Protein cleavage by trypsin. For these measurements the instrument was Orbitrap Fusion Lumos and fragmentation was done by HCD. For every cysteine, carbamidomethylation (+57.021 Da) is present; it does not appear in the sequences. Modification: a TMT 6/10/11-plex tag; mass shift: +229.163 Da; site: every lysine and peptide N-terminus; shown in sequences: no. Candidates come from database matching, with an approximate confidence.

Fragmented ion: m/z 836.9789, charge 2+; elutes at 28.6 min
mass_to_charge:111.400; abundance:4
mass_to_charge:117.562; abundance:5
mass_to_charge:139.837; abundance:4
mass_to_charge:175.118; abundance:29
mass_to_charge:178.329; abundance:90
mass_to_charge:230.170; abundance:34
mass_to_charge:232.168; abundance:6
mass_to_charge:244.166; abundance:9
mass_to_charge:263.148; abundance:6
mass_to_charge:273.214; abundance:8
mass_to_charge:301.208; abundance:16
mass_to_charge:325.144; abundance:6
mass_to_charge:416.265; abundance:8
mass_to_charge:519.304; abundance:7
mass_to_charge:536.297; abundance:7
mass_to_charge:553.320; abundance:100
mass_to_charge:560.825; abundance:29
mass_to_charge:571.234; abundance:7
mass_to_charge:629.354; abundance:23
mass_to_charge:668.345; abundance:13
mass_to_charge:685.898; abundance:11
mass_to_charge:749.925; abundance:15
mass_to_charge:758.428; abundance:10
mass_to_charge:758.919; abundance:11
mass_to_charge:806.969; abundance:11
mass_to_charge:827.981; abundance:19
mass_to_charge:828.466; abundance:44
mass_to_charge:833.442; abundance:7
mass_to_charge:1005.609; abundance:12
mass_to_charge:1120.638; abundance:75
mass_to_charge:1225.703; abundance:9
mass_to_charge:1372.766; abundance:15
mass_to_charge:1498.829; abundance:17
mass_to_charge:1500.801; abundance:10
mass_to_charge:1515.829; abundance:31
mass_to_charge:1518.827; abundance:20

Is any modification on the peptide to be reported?
No modification to report.

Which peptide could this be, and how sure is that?
  AFAKEDHLQR - 99%

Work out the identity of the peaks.
- 175.118: y1
- 230.170: intact tag
- 273.214: a1
- 301.208: b1
- 416.265: y3
- 519.304: b3
- 536.297: y4-NH3
- 553.320: y4
- 560.825: b6++
- 629.354: b7++
- 668.345: y5
- 685.898: b8++
- 749.925: b9++
- 827.981: precursor-H2O++
- 828.466: precursor-NH3++
- 1005.609: b5
- 1120.638: b6
- 1225.703: y8
- 1372.766: y9
- 1498.829: b9

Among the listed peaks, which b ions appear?
b1, b3, b5, b6, b7, b8 and b9.

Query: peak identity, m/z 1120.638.
m/z: 1120.638 | Ion: b6 | Description: the first 6 residues (AFAKED), charge 1+

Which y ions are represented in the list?
y1, y3, y4, y5, y8 and y9.

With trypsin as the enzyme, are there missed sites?
1, C-terminal to K4.